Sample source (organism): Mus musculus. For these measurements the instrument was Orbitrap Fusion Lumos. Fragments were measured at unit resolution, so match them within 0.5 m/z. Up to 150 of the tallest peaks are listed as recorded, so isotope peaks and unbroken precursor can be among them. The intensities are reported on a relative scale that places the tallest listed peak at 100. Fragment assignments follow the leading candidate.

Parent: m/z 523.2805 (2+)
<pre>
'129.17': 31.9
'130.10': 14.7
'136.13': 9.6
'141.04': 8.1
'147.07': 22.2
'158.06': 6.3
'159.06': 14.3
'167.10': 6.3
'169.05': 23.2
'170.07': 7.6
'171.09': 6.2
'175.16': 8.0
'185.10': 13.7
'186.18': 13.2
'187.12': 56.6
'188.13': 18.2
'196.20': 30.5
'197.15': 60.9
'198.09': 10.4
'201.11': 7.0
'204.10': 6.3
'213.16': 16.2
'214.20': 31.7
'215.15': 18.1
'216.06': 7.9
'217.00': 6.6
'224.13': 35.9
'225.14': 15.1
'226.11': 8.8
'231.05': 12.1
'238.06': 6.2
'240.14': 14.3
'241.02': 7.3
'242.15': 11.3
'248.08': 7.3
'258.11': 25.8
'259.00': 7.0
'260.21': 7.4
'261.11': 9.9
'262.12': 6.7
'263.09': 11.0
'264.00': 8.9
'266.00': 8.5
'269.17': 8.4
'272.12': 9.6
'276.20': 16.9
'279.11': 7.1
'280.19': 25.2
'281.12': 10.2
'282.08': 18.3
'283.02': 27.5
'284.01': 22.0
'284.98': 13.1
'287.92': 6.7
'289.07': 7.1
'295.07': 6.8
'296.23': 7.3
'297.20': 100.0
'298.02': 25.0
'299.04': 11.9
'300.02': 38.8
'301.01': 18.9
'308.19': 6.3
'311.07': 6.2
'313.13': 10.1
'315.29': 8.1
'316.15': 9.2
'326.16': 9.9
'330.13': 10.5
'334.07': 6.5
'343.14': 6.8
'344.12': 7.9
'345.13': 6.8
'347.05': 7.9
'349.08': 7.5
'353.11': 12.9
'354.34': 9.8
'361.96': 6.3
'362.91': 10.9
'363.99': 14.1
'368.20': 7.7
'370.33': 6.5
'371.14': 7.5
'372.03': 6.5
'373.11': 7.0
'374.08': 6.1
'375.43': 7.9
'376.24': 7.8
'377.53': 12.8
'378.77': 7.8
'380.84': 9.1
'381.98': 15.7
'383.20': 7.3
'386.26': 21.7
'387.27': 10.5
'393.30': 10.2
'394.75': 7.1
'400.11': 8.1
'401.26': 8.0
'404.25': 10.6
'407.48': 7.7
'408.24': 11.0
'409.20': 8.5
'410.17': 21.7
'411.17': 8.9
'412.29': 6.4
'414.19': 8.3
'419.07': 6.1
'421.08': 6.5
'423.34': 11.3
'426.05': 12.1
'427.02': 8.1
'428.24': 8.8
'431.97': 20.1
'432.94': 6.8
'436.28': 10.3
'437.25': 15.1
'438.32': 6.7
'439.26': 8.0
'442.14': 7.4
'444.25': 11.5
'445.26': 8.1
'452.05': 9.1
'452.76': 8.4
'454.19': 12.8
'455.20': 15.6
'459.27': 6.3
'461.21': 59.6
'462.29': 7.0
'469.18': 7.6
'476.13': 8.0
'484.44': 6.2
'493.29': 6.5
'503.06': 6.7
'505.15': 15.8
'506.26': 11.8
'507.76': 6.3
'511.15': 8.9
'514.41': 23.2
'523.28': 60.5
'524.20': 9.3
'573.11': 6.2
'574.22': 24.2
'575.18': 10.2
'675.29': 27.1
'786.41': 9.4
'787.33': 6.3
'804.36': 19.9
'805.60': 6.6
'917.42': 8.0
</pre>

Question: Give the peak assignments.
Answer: y1 +K (147.07) | y3 +FS(ph) (461.21) | y4 +I (574.22) | y6 +MV (804.36) | y7 +L (917.42) | b2 +KL (242.15) | b3 +M (373.11) | y1-H2O (129.17) | y4-H3PO4 (476.13) | b2-H2O (224.13) | b4-H2O (454.19) | b4-NH3 (455.20) | a2 (214.20) | prec-H2O²⁺ (514.41) | y3 M+1 (462.29) | y4 M+1 (575.18)

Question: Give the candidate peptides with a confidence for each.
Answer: KLMVIFS(ph)K
Reliability: confident
Alternatives: none close

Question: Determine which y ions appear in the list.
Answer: y1, y3, y4, y6 and y7.

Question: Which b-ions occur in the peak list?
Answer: b2 and b3.

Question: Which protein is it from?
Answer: 45 kDa calcium-binding protein (Sdf4, Q61112), residues 101 to 108.

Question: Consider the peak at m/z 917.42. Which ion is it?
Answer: The ion y7 accounts for m/z 917.42: the last 7 residues (LMVIFSK), charge 1+.